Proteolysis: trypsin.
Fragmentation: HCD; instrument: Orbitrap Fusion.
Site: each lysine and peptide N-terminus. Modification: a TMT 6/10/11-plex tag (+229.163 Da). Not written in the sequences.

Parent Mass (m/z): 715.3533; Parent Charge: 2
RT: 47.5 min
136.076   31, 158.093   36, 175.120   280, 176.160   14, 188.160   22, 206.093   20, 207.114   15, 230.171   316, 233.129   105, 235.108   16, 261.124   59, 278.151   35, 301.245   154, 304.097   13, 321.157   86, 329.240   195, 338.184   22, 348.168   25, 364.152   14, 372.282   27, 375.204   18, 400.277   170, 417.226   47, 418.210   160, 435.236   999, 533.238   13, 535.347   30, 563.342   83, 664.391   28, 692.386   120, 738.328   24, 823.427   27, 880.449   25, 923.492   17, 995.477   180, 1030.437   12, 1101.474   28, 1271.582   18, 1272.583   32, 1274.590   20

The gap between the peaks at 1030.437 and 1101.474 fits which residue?
The spacing of 71.037 matches alanine (A), whose residue mass is 71.037.

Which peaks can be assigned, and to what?
136.076 immonium Y, 158.093 y1-NH3+, 175.120 y1+, 207.114 int AY-CO, 230.171 cleaved tag, 233.129 int PY-CO, 235.108 int AY, 261.124 int PY, 301.245 a1+, 304.097 int MGD, 321.157 y2-NH3+, 329.240 b1+, 338.184 y2+, 364.152 int AYE, 372.282 a2+, 400.277 b2+, 417.226 y3-H2O+, 418.210 y3-NH3+, 435.236 y3+, 533.238 y4-NH3+, 535.347 a3+, 563.342 b3+, 664.391 a4+, 692.386 b4+, 738.328 y6+, 823.427 b5+, 880.449 b6+, 995.477 b7+, 1030.437 y8+, 1101.474 y9+

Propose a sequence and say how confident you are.
VAYEMGDPYR
Estimated confidence: almost certain, 99%

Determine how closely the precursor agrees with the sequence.
Taking 715.3528 as the calculated m/z, the error equals +0.7 ppm.

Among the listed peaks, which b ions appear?
b1, b2, b3, b4, b5, b6 and b7.

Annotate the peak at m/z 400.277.
What appears at m/z 400.277 is b2+, namely the first 2 residues (VA), charge 1+.

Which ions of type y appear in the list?
y1, y2, y3, y6, y8 and y9.